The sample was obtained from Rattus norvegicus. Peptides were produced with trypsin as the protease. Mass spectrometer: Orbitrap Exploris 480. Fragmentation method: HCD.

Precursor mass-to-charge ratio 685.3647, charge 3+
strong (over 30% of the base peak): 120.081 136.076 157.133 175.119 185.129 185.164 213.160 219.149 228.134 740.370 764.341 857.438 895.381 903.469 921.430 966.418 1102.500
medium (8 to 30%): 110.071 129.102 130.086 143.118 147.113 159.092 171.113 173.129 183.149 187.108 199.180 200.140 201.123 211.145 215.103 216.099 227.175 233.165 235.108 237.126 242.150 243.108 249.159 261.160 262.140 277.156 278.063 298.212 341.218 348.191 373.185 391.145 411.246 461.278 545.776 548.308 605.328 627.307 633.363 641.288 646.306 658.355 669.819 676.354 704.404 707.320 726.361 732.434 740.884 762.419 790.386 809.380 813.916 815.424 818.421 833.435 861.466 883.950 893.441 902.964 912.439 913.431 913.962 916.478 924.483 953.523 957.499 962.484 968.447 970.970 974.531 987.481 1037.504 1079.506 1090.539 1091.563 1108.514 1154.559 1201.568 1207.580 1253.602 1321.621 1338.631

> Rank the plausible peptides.
1) GGLLSFLLYQEEVGHHVR (confident)

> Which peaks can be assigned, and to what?
| m/z | ion |
|---|---|
| 120.081 | imm(F) |
| 136.076 | imm(Y) |
| 228.134 | b3+ |
| 857.438 | y14++ |
| 175.119 | y1+ |
| 627.307 | y10++ |
| 962.484 | y8+ |
| 1253.602 | y10+ |
| 605.328 | y5+ |
| 348.191 | internal LSF |
| 1090.539 | y9+ |
| 110.071 | imm(H) |
| 815.424 | y7-H2O+ |
| 813.916 | y13++ |
| 461.278 | internal LLSF |
| 704.404 | y6+ |
| 833.435 | y7+ |
| 200.140 | a3+ |
| 341.218 | b4+ |
| 548.308 | y4+ |
| 545.776 | y9++ |
| 411.246 | y3+ |

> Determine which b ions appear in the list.
b3 and b4.